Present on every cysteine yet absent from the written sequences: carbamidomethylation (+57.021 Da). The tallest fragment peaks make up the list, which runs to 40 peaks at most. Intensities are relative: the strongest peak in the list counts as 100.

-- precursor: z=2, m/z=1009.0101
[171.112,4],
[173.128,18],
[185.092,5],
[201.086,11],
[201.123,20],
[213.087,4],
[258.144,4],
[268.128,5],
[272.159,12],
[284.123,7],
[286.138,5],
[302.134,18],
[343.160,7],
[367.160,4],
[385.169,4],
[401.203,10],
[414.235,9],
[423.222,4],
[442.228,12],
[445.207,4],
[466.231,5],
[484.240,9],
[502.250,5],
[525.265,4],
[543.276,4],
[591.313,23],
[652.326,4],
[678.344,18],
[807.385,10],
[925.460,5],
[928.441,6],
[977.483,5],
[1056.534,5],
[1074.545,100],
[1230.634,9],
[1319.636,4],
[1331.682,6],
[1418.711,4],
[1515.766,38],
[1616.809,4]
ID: TVAETPSTGVPGIESPAFEK [high, 99%]
Mods: none
Molecular formula: C89H141N21O32
Mass error: +0.2 ppm
Explained intensity: 90%
Backbone bonds with an ion: 13 of 19
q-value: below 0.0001
Organism: Phaeodactylum tricornutum
Precursor neutral mass: 2016.006 Da
Peak identities:
[171.112,4] = VA internal,
[173.128,18] = a2,
[185.092,5] = PS internal,
[201.086,11] = AE internal,
[201.123,20] = b2,
[213.087,4] = ?,
[258.144,4] = y2-H2O,
[268.128,5] = TPS-H2O internal,
[272.159,12] = b3,
[284.123,7] = AET-H2O internal,
[286.138,5] = TPS internal,
[302.134,18] = AET internal,
[343.160,7] = PSTG internal,
[367.160,4] = ?,
[385.169,4] = ESPA internal,
[401.203,10] = b4,
[414.235,9] = ?,
[423.222,4] = y3,
[442.228,12] = PSTGV internal,
[445.207,4] = PAFE internal,
[466.231,5] = ?,
[484.240,9] = b5-H2O,
[502.250,5] = b5,
[525.265,4] = ?,
[543.276,4] = ?,
[591.313,23] = y5,
[652.326,4] = ?,
[678.344,18] = y6,
[807.385,10] = y7,
[925.460,5] = b10-H2O,
[928.441,6] = ?,
[977.483,5] = y9,
[1056.534,5] = y10-H2O,
[1074.545,100] = y10,
[1230.634,9] = y12,
[1319.636,4] = ?,
[1331.682,6] = y13,
[1418.711,4] = y14,
[1515.766,38] = y15,
[1616.809,4] = y16

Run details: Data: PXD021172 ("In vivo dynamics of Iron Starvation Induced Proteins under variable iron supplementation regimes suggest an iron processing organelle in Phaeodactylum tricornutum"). The analysed material came from Phaeodactylum tricornutum. The sample: material: cells. The protease here was trypsin. The mass spectrometer used for acquisition was Q Exactive Plus.